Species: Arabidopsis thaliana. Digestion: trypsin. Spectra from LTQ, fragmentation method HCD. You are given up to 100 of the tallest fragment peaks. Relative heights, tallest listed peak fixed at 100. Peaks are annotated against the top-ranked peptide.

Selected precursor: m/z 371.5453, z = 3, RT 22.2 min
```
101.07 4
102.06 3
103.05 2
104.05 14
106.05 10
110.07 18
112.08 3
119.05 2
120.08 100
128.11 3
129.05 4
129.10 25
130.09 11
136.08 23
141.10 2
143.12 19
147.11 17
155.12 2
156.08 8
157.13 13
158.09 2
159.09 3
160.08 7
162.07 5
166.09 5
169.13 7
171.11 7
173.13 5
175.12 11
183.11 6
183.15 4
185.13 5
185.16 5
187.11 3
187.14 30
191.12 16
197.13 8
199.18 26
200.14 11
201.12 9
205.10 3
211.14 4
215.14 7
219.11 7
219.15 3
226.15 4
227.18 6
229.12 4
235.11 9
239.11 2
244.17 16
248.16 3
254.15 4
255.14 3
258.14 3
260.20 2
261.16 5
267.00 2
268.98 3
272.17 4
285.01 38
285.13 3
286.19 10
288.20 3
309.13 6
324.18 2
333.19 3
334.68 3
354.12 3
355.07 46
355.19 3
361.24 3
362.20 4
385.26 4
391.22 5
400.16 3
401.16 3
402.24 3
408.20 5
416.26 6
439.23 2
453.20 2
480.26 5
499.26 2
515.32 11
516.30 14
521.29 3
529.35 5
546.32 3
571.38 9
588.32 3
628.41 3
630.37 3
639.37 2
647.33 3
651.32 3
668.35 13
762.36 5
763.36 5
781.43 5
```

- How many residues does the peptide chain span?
  The peptide has 10 residues.

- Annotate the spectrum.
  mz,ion
147.11,y1 +K
261.16,y2 +N
668.35,y6
334.68,y6^2
781.43,y7 +I
391.22,y7^2
219.11,b2 +FA
129.10,y1-H2O
130.09,y1-NH3
480.26,y4-NH3
651.32,y6-NH3
191.12,a2
309.13,int. GNH
408.20,int. GNHV
110.07,immonium H
120.08,immonium F

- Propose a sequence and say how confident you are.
  FALIGNHVNK
Est. probability: 99%

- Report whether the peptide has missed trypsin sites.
  It has none.

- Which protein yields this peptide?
  Replication factor C subunit 5 (RFC5, Q9CAQ8), residues 171 to 180 (other genes whose proteins hold it: 1).